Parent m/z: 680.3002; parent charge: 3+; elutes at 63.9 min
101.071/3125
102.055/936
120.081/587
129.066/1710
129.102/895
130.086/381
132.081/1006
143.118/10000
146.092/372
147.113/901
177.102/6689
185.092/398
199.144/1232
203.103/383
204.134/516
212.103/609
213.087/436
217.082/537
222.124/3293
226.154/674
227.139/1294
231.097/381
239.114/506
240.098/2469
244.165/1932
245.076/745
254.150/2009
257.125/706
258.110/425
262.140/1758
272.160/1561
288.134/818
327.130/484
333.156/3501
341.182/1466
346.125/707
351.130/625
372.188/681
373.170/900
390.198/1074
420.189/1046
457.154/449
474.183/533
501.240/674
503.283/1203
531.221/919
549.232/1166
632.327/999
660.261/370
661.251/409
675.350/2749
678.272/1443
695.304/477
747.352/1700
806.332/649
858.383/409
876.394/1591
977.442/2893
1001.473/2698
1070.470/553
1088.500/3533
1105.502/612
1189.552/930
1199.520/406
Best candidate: (cam)-FQSEEQQQTEDELQDK
Confidence in the match: 70%
Lower-ranked matches: none close
Peak labels: 177.102 is a1 | 333.156 is b2 | 101.071 is imm(Q) | 977.442 is y8 | 262.140 is y2 | 747.352 is y6 | 876.394 is y7 | 678.272 is b5 | 503.283 is y4 | 549.232 is b4 | 390.198 is y3 | 420.189 is b3 | 632.327 is y5 | 102.055 is imm(E) | 531.221 is b4-H2O | 147.113 is y1 | 373.170 is y3-NH3 | 129.102 is y1-H2O | 346.125 is int. SEE | 372.188 is y3-H2O | 806.332 is b6 | 1105.502 is y9 | 120.081 is imm(F) | 474.183 is int. QSEE | 661.251 is b5-NH3 | 858.383 is y7-H2O | 130.086 is y1-NH3 | 660.261 is b5-H2O

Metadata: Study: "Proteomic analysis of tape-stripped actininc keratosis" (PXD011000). Sample: Homo sapiens. Sample details: material: skin stratum corneum (tape strip); clinical group: actinic keratosis lesion. Protein digestion was performed with trypsin. Note that the data were acquired on Q Exactive with HCD fragmentation.